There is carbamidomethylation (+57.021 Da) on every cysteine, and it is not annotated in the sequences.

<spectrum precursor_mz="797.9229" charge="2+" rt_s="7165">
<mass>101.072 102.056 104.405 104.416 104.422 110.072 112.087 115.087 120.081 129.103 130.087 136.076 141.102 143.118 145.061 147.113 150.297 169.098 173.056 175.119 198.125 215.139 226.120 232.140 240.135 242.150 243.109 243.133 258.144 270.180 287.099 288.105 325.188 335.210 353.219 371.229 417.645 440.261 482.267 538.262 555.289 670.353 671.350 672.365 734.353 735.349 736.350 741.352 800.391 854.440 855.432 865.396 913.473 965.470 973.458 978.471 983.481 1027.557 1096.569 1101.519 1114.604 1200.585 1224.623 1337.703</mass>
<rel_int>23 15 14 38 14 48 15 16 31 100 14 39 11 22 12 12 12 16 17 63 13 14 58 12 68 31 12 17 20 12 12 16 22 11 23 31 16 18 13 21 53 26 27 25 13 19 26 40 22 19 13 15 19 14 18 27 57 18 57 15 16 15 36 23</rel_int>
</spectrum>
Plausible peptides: {"EKLQIELGEPGPER": "99%"}
PTMs: none
Molecular formula: C69H115N19O24
Error: -3.1 ppm
Bond coverage: 8 of 13
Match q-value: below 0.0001
Observed mass: 1593.831 Da
Assigned peaks:
101.07: imm(Q)
102.06: a1
112.09: imm(R-17)
175.12: y1
240.14: b2-18
258.14: b2
353.22: b3-18
371.23: b3
482.27: b4-17
538.26: y5-17
555.29: y5
741.35: y7
854.44: y8
965.47: y9-18
983.48: y9
1096.57: y10
1224.62: y11
1337.70: y12

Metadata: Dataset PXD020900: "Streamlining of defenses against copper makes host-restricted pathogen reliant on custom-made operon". Sample organism: Bordetella bronchiseptica. Sample conditions: material: cells; medium: Stainer-Scholte medium. Proteins were cut into peptides with trypsin. These spectra were measured on Q Exactive.